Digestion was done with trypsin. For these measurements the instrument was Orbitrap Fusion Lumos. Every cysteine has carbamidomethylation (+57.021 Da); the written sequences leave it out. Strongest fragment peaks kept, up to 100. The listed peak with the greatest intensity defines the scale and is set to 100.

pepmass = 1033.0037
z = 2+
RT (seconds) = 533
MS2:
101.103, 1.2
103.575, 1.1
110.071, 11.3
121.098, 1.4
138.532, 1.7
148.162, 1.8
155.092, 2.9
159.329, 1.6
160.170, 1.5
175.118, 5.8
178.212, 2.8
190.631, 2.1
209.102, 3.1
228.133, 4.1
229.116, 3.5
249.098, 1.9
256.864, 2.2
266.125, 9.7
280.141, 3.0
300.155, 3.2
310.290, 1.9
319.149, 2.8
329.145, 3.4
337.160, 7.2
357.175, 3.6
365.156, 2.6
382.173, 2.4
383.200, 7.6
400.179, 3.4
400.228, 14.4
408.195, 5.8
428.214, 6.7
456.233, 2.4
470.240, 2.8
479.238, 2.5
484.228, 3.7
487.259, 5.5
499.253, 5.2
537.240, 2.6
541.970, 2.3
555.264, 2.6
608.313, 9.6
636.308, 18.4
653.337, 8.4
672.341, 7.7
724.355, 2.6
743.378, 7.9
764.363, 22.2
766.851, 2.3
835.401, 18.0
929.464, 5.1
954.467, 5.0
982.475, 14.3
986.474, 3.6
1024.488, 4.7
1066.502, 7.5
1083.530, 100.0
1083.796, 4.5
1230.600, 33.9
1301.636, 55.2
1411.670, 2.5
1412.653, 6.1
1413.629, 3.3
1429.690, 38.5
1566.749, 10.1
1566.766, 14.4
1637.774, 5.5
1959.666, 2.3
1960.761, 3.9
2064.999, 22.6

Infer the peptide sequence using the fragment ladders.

A neutral mass of 2063.993 Da follows from the precursor at m/z 1033.0037 with charge 2+.

Take water plus a proton (19.018) as the start and read the y series from the C-terminus:
y1 175.118: +156.100 = R
y? 400.228: +225.110 = a gap consistent with P + Q
y? 487.259: +87.031 = S
y? 672.341: +185.082 = a gap consistent with A + N, or G + Q
y? 743.378: +71.037 = A
y? 929.464: +186.086 = W
y? 986.474: +57.010 = G
y? 1083.530: +97.056 = P
y? 1230.600: +147.070 = F
y? 1301.636: +71.036 = A
y? 1429.690: +128.054 = Q
y? 1566.749: +137.059 = H
y? 1637.774: +71.025 = A
Last y ion to whole peptide (MH+): 427.23 = a gap that this step does not resolve

b ladder (N-terminus first), start = proton (1.007):
b? 228.133: +227.126 = a gap consistent with A + R, or L/I + N, or Q + V
b? 357.175: +129.042 = E
b? 428.214: +71.039 = A
b? 499.253: +71.039 = A
b? 636.308: +137.055 = H
b? 764.363: +128.055 = Q
b? 835.401: +71.038 = A
b? 982.475: +147.074 = F

What the steps support is {227.126}EAAHQAFPGWA{185.082}S{225.110}R; they leave the rest open.

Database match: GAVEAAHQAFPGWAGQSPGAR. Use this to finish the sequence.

227.126: GAV, 227.127 by calculation
185.082: GQ, 185.080 by calculation
225.110: PGA, 225.111 by calculation
The peptide's calculated mass is 2063.993 Da.

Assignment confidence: secure
Fragment ions:
m/z 110.071: immonium H
m/z 175.118: y1+
m/z 209.102: internal AH
m/z 228.133: b3+
m/z 229.116: internal VE
m/z 266.125: internal HQ
m/z 280.141: internal AAH
m/z 300.155: internal AVE
m/z 337.160: internal AHQ
m/z 357.175: b4+
m/z 383.200: y4-NH3+
m/z 400.228: y4+
m/z 408.195: internal AAHQ
m/z 428.214: b5+
m/z 470.240: y5-NH3+
m/z 484.228: internal HQAF
m/z 487.259: y5+
m/z 499.253: b6+
m/z 608.313: a7+
m/z 636.308: b7+
m/z 672.341: y7+
m/z 743.378: y8+
m/z 764.363: b8+
m/z 835.401: b9+
m/z 929.464: y9+
m/z 982.475: b10+
m/z 986.474: y10+
m/z 1024.488: parent-NH3++
m/z 1066.502: y11-NH3+
m/z 1083.530: y11+
m/z 1230.600: y12+
m/z 1301.636: y13+
m/z 1411.670: y14-H2O+
m/z 1412.653: y14-NH3+
m/z 1429.690: y14+
m/z 1566.749: y15+
m/z 1637.774: y16+
m/z 2064.999: parent+